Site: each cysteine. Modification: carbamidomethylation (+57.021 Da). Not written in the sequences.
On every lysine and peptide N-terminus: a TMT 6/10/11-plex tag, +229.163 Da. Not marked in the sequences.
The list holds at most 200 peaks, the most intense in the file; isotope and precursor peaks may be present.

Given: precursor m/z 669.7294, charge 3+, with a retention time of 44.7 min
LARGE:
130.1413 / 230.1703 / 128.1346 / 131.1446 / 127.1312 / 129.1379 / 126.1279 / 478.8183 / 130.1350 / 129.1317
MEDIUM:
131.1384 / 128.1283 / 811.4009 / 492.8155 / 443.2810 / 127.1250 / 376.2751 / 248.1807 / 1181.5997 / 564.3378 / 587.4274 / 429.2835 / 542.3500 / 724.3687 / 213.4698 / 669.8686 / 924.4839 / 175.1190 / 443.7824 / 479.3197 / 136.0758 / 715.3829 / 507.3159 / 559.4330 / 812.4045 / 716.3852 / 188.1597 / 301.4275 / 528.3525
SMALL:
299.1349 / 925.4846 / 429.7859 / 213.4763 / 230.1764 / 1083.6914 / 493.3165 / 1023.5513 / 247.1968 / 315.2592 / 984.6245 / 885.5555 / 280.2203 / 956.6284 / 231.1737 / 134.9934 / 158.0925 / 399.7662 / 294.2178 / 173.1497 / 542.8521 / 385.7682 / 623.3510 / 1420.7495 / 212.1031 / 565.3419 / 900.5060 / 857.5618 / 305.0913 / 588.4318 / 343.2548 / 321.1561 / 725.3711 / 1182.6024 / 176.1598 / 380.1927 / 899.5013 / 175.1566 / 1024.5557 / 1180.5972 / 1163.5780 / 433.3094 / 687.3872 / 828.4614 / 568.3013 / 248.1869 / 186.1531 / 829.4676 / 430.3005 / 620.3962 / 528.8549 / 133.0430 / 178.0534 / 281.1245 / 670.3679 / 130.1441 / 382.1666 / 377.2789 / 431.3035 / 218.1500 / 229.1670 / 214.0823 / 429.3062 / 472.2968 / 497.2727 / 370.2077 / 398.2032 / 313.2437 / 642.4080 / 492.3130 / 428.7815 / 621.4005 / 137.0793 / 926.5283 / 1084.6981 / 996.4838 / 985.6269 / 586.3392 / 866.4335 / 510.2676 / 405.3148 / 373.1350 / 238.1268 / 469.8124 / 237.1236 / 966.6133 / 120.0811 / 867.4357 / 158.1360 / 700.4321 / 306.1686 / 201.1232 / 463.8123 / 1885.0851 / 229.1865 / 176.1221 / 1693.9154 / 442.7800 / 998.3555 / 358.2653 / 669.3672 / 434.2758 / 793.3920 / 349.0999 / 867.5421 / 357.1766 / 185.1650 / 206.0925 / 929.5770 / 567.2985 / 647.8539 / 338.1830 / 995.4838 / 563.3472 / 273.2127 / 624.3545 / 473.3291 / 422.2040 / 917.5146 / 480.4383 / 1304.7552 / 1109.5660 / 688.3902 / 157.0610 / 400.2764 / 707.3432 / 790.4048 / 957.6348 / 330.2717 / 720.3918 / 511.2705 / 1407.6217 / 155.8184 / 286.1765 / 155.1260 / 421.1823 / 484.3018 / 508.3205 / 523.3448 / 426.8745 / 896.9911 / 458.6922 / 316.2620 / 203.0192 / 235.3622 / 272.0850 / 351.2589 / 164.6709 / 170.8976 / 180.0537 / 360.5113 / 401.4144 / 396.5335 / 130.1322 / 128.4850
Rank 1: KPNSVVISCGMK - firm, 99%
Mods: only the fixed ones; Formula: C79[13C]12H158N19[15N]3O23S2; Theoretical neutral mass: 2006.1625 Da; Precursor error: +1.9 ppm; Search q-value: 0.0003; Taxon: Mus musculus; Order not fixed by the main ion series: P2-N3
Marked peaks:
376.2751	y1
507.3159	y2
564.3378	y3
724.3687	y4
811.4009	y5
924.4839	y6
1023.5513	y7
1420.7495	y11
587.4274	b1
294.2178	b1++
399.7662	b3++
885.5555	b4
443.2810	b4++
984.6245	b5
492.8155	b5++
1083.6914	b6
542.3500	b6++
642.4080	b8++
358.2653	y1-H2O
707.3432	y4-NH3
793.3920	y5-H2O
867.5421	b4-H2O
434.2758	b4-H2O++
966.6133	b5-H2O
484.3018	b5-NH3++
559.4330	a1
857.5618	a4
956.6284	a5
281.1245	internal PNS-H2O
286.1765	internal SVV
299.1349	internal PNS
305.0913	internal SCG
349.0999	internal CGM
398.2032	internal PNSV
497.2727	internal PNSVV
133.0430	imm(C(cam))
230.1703	intact tag
126.1279	reporter ion
127.1250	reporter ion
127.1312	reporter ion
128.1283	reporter ion
128.1346	reporter ion
129.1317	reporter ion
129.1379	reporter ion
130.1322	reporter ion
130.1350	reporter ion
130.1413	reporter ion
130.1441	reporter ion
131.1384	reporter ion
131.1446	reporter ion
231.1737	intact tag M+1
377.2789	y1 M+1
443.7824	b4++ M+1
493.3165	b5++ M+1
508.3205	y2 M+1
542.8521	b6++ M+1
565.3419	y3 M+1
588.4318	b1 M+1
725.3711	y4 M+1
812.4045	y5 M+1
925.4846	y6 M+1
957.6348	a5 M+1
985.6269	b5 M+1
1024.5557	y7 M+1
1084.6981	b6 M+1

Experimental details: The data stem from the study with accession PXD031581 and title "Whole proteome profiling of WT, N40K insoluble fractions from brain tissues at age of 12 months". Sample source (organism): Mus musculus. Recorded for this sample: run type: fraction series; material: hippocampus; time: 12 months of age; extract: RIPA-insoluble fraction (8 M urea, 2% SDS); tmt mix: wild type and N40K transgenic; fraction: 32. Proteins were subjected to digestion with trypsin. The fragmentation method was HCD, and the measurements were made on Q Exactive HF.